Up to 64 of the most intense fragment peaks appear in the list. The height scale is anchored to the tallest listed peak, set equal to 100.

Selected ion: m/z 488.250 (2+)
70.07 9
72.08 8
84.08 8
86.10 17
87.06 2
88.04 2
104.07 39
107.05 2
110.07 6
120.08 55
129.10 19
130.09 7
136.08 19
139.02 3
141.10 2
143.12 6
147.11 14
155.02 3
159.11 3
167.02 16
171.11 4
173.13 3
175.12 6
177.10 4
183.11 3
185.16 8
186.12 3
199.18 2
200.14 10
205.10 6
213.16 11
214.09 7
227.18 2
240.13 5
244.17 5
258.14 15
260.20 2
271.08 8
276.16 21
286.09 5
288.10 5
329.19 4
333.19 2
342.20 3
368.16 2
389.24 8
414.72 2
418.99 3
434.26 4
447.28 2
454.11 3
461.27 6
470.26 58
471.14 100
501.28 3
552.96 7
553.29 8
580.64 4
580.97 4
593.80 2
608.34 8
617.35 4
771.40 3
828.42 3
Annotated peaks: y1 +K = 147.11, y2 +E = 276.16, y4 +GK = 461.27, y5 +F = 608.34, y6 +Y = 771.40, y7 +G = 828.42, y7++ = 414.72, b2 +FG = 205.10, b3 +Y = 368.16, y1-H2O = 129.10, y1-NH3 = 130.09, y2-H2O = 258.14, a2 = 177.10, internal-FGK = 333.19, immonium K-NH3 = 84.08, immonium F = 120.08, immonium Y = 136.08
Putative peptide: FGYFGKEK
How sure: firm
Lower-ranked matches: nothing close
Chemical formula: C48H66N10O12
Share of listed intensity explained: 32%
Taxon: Mus musculus
Order not shown by the fragments: G5-K6

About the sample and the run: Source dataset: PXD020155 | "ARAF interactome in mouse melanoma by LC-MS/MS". This sample is of Mus musculus origin. Conditions of this sample: strain: NRAS-mutated mouse melanoma cells; material: cultured melanoma cells; medium: HAM F-12 with 10% fetal bovine serum; extract: anti-ARAF immunoprecipitation, on-bead tryptic digest. Digestion: trypsin. Run on Q Exactive HF-X, fragmented with HCD.